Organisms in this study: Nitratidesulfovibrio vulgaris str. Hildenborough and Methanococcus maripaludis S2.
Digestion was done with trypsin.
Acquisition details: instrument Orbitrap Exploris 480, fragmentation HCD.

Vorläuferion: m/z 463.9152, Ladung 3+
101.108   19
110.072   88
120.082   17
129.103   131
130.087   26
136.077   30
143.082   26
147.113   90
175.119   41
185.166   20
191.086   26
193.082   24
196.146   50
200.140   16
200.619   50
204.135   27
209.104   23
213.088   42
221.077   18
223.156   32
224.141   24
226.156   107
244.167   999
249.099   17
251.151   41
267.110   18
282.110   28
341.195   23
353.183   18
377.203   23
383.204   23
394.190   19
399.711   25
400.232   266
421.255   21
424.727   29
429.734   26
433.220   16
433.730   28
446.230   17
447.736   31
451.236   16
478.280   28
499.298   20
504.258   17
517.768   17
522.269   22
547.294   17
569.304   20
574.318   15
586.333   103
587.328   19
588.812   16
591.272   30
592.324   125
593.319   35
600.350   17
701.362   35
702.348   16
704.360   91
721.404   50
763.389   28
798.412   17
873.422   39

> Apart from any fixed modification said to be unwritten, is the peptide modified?
No modifications to list.

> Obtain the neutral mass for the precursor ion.
Evaluating 3 × (m/z − 1.00728) gives 1388.724 Da.

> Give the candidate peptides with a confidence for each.
HIAVGNPDSVPAGR
Assignment confidence: 0.99

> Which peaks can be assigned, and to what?
110.072 is immonium H | 175.119 is y1 | 200.619 is y4^2 | 223.156 is a2 | 251.151 is b2 | 383.204 is y4-NH3 | 394.190 is b8-NH3^2 | 399.711 is y8^2 | 400.232 is y4 | 421.255 is b4 | 478.280 is b5 | 499.298 is y5 | 569.304 is y6-NH3 | 574.318 is b6-H2O | 586.333 is y6 | 592.324 is b6 | 701.362 is y7 | 798.412 is y8 | 873.422 is b9-H2O

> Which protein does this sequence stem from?
Molybdenum ABC transporter, periplasmic molybdenum-binding protein (modA, Q72FN6, Nitratidesulfovibrio vulgaris), residues 150 to 163.

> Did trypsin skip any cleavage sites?
Missed cleavages: none.

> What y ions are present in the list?
y1, y4, y5, y6, y7 and y8.

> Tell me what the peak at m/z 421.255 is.
It is b4 at m/z 421.255: the first 4 residues (HIAV), charge 1+.